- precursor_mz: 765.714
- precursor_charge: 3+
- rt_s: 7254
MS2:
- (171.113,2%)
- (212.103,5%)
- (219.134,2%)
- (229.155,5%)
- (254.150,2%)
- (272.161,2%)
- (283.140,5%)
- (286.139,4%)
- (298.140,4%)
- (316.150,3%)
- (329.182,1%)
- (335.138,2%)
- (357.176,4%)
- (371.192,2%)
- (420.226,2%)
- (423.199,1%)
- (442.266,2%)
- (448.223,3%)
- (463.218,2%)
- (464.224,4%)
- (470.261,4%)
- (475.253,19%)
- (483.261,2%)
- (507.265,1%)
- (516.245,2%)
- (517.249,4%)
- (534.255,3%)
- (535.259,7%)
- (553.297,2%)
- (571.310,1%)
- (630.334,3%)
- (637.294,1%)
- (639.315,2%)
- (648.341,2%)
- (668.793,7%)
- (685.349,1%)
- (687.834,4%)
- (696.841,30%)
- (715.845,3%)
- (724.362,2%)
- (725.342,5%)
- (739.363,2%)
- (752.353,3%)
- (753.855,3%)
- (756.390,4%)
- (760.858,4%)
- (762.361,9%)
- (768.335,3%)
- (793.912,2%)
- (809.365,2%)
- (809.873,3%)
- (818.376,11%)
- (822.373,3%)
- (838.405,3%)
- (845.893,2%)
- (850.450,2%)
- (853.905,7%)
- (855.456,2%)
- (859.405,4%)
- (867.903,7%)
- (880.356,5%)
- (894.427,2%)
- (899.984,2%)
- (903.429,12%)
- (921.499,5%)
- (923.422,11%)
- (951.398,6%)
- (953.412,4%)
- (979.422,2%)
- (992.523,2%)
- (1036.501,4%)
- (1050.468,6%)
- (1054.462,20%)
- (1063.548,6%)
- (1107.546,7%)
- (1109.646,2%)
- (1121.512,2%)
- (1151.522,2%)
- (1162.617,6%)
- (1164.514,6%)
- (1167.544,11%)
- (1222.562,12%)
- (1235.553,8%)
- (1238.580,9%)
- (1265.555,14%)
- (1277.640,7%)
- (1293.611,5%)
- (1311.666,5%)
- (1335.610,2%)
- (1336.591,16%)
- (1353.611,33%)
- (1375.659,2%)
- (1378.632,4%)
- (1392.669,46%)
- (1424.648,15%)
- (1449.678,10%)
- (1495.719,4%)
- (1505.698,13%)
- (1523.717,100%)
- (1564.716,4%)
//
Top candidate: VADALTNAVAHVDDMPNALSALS 0.99
Explained intensity: 46% | Taxon: Homo sapiens | Measured neutral mass: 2294.120 Da | Specificity: one end was not made by the enzyme | Stretches of unproven order: V1-A2, A10-H11, P16-N17, L19-A21, L22-S23
Peak labels: 219.134 y2, 171.113 b2, 286.139 b3, 357.176 b4, 470.261 b5, 571.310 b6, 685.349 b7, 756.390 b8, 855.456 b9, 1063.548 b11, 1162.617 b12, 1277.640 b13, 1392.669 b14, 696.841 b14 2+, 1523.717 b15, 762.361 b15 2+, 867.903 b17 2+, 903.429 b18 2+, 272.161 y3-H2O, 853.905 y17-H2O 2+, 553.297 b6-H2O, 739.363 b8-NH3, 1375.659 b14-NH3, 687.834 b14-H2O 2+, 1505.698 b15-H2O, 753.855 b15-NH3 2+, 859.405 b17-NH3 2+, 894.427 b18-H2O 2+, 329.182 a4, 442.266 a5, 1495.719 a15, 212.103 internal PN, 283.140 internal PNA, 371.192 internal ADAL, 423.199 internal AHVD

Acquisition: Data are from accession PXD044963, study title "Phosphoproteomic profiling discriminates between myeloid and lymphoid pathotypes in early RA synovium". Derived from Homo sapiens. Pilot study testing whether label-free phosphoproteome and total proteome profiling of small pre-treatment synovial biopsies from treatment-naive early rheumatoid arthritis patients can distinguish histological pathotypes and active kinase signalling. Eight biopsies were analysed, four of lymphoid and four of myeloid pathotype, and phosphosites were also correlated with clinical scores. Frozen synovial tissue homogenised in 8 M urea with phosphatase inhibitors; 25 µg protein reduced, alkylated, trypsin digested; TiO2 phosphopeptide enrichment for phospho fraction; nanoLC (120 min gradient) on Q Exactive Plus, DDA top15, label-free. The sample: material: synovial tissue biopsy; clinical group: rheumatoid arthritis, lymphoid pathotype; treatment: none (treatment-naive); extract: total proteome. The proteins were cleaved with trypsin.